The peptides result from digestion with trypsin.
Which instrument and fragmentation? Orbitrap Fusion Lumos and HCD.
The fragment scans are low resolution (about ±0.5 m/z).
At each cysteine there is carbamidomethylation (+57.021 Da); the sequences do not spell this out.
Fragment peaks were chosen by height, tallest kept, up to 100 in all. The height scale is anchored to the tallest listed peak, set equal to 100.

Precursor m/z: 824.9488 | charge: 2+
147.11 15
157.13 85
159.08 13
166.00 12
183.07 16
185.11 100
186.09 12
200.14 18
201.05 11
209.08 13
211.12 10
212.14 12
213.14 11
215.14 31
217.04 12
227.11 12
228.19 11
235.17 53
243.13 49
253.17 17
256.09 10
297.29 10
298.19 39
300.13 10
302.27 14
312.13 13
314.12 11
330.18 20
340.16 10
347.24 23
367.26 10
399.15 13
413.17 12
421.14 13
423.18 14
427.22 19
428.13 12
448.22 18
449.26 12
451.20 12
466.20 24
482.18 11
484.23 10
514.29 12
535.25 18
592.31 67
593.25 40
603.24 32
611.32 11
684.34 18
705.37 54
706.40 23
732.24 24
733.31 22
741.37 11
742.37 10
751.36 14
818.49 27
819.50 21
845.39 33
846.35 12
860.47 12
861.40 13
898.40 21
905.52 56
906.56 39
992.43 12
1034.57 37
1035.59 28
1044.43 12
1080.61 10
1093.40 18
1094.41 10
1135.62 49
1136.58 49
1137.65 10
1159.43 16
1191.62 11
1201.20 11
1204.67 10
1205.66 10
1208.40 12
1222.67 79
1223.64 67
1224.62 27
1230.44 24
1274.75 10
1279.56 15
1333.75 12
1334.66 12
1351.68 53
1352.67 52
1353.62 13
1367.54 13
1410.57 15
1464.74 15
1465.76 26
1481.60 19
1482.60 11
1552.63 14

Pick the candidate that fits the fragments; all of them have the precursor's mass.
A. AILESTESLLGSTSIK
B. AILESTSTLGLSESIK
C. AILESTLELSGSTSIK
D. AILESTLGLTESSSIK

Best fit: A
Matched b and y fragment ions: 19 for A, 13 for B, 16 for C and 14 for D.

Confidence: 0.90
Fragment ions:
y1: 147.11
a2: 157.13
b2: 185.11
y2-NH3: 243.13
b3: 298.19
y3-NH3: 330.18
y3: 347.24
a4: 399.15
b4: 427.22
y4: 448.22
b5: 514.29
y5: 535.25
y6: 592.31
y7: 705.37
y7 M+1: 706.40
y8: 818.49
y9: 905.52
y9 M+1: 906.56
y10: 1034.57
y10 M+1: 1035.59
y11: 1135.62
y12-H2O: 1204.67
y12-NH3: 1205.66
y12: 1222.67
y12 M+1: 1223.64
y13: 1351.68
y13 M+1: 1352.67
y14: 1464.74